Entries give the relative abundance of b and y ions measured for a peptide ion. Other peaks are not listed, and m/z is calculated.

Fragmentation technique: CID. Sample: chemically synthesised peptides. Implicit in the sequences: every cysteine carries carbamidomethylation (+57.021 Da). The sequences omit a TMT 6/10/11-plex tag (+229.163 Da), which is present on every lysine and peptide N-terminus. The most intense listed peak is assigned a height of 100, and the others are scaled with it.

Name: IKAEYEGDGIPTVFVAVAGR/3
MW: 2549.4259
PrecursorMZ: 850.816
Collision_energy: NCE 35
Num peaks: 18
402.246 1 y4
532.331 4 b5^2
719.420 12 y7
818.488 8 y8
900.592 1 b4
916.514 4 b13^2
919.536 4 y9
1016.589 100 y10
1039.582 1 b15^2
1104.597 3 y19^2
1129.673 1 y11
1186.694 16 y12
1188.664 4 b19^2
1192.698 1 b6
1358.743 4 y14
1421.768 3 b9
1534.852 12 b10
1650.849 1 y16

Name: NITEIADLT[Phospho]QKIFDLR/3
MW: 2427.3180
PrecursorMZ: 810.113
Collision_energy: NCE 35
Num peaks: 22
288.203 40 y2
344.213 2 b1
457.297 3 b2
510.824 4 y6^2
550.298 3 y4
558.345 2 b3
574.853 25 y7^2
663.382 5 y5
665.360 1 y8^2
687.387 8 b4
721.902 14 y9^2
779.416 8 y10^2
800.472 5 b5
871.509 7 b6
883.479 7 b11^2
940.021 6 b12^2
986.536 40 b7
1013.555 10 b13^2
1043.063 2 y15^2
1071.068 100 b14^2
1099.620 3 b8
1127.610 6 b15^2

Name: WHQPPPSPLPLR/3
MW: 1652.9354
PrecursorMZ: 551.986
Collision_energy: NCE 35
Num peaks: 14
341.716 18 y6^2
385.256 1 y3
390.242 9 y7^2
416.250 3 b1
438.240 8 b5^2
487.295 100 y9^2
530.282 1 b7^2
595.393 3 y5
681.367 42 b3
682.425 15 y6
683.877 2 b10^2
779.477 8 y7
876.530 6 y8
973.583 5 y9

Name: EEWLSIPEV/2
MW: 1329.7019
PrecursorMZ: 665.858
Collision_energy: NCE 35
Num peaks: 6
344.182 69 y3
457.266 2 y4
544.298 5 y5
787.419 4 b4
874.451 2 b5
987.535 100 b6

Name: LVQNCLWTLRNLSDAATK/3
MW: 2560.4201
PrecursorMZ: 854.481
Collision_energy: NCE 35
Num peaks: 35
343.254 7 b1
376.276 7 y1
442.323 6 b2
477.323 5 y2
548.361 4 y3
570.381 4 b3
602.846 2 y9^2
619.398 44 y4
659.388 2 y10^2
684.424 3 b4
709.912 8 y11^2
734.425 4 y5
757.429 7 b10^2
802.952 5 y12^2
814.451 4 b11^2
821.457 10 y6
844.455 4 b5
870.993 3 b12^2
914.509 4 b13^2
934.541 3 y7
939.509 3 y14^2
957.539 8 b6
972.022 100 b14^2
996.530 6 y15^2
1007.541 4 b15^2
1043.059 7 b16^2
1048.584 6 y8
1060.560 13 y16^2
1093.583 6 b17^2
1110.094 25 y17^2
1143.618 6 b7
1204.685 20 y9
1244.666 2 b8
1357.750 1 b9
1943.037 1 b14

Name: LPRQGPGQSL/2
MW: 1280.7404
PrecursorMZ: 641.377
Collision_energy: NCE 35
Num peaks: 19
219.134 2 y2
343.254 40 b1
391.248 2 b5^2
439.774 2 b6^2
440.307 1 b2
468.285 7 b7^2
470.254 2 y9^2
501.267 7 y5
532.314 31 b8^2
558.288 7 y6
575.830 17 b9^2
596.408 6 b3
686.347 2 y7
724.467 3 b4
781.488 5 b5
842.448 2 y8
935.562 2 b7
939.501 100 y9
1063.621 2 b8

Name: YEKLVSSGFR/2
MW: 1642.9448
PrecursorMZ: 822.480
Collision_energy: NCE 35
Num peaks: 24
322.187 4 y2
379.209 9 y3
393.234 28 b1
466.241 24 y4
522.276 52 b2
546.347 37 b5^2
553.273 58 y5
561.845 100 y8^2
589.863 24 b6^2
626.367 28 y9^2
633.379 14 b7^2
652.341 42 y6
661.890 57 b8^2
735.424 95 b9^2
765.425 34 y7
879.534 34 b3
992.618 42 b4
1091.687 55 b5
1122.683 63 y8
1178.719 19 b6
1251.726 51 y9
1265.751 10 b7
1322.772 13 b8
1469.840 71 b9

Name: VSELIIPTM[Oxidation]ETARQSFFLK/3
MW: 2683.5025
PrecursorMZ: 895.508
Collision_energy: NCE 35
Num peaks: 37
329.239 17 b1
376.276 48 y1
416.271 12 b2
489.360 9 y2
545.313 45 b3
577.848 10 y7^2
613.366 16 y8^2
636.428 28 y3
658.397 46 b4
663.890 57 y9^2
728.411 3 y10^2
771.481 85 b5
783.497 13 y4
801.929 6 y11^2
843.969 12 b13^2
852.453 32 y12^2
870.529 29 y5
884.565 100 b6
900.979 6 y13^2
907.998 9 b14^2
951.514 9 b15^2
957.521 49 y14^2
981.618 30 b7
998.587 17 y6
1014.063 46 y15^2
1025.048 9 b16^2
1070.605 61 y16^2
1098.582 17 b17^2
1135.127 13 y17^2
1154.688 4 y7
1155.124 36 b18^2
1178.643 46 y18^2
1225.725 6 y8
1229.701 12 b9
1326.773 4 y9
1358.744 6 b10
1800.952 3 y13

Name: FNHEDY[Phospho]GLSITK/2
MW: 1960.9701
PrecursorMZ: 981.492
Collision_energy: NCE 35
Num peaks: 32
376.276 42 y1
377.239 20 b1
424.276 1 y6^2
477.323 38 y2
491.282 20 b2
545.791 4 y7^2
558.223 1 b6^2
586.734 3 b7^2
590.407 13 y3
603.304 4 y8^2
628.340 25 b3
643.276 4 b8^2
667.826 1 y9^2
677.440 28 y4
686.792 3 b9^2
736.355 9 y10^2
743.334 3 b10^2
757.383 30 b4
790.524 7 y5
793.858 16 b11^2
847.545 19 y6
872.410 100 b5
1090.575 74 y7
1115.440 8 b6
1172.461 5 b7
1205.602 26 y8
1285.545 17 b8
1372.577 4 b9
1471.703 21 y10
1485.661 5 b10
1585.746 9 y11
1586.709 16 b11

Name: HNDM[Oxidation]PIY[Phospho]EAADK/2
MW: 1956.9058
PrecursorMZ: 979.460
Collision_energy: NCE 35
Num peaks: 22
367.229 6 b1
376.276 39 y1
481.272 6 b2
491.303 7 y2
562.340 4 y3
596.299 100 b3
633.377 10 y4
743.334 14 b4
762.419 5 y5
840.387 1 b5
953.471 4 b6
1005.449 5 y6
1118.533 3 y7
1196.501 2 b7
1215.586 26 y8
1325.543 4 b8
1362.621 34 y9
1396.581 3 b9
1467.618 4 b10
1477.648 3 y10
1582.645 22 b11
1591.691 3 y11

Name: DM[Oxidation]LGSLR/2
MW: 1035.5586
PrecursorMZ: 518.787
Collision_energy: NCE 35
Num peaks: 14
175.119 25 y1
273.174 7 y5^2
288.203 6 y2
345.197 100 b1
346.692 15 y6^2
375.235 7 y3
432.257 8 y4
492.233 15 b2
545.341 10 y5
605.317 15 b3
662.338 14 b4
692.376 71 y6
749.370 26 b5
862.454 35 b6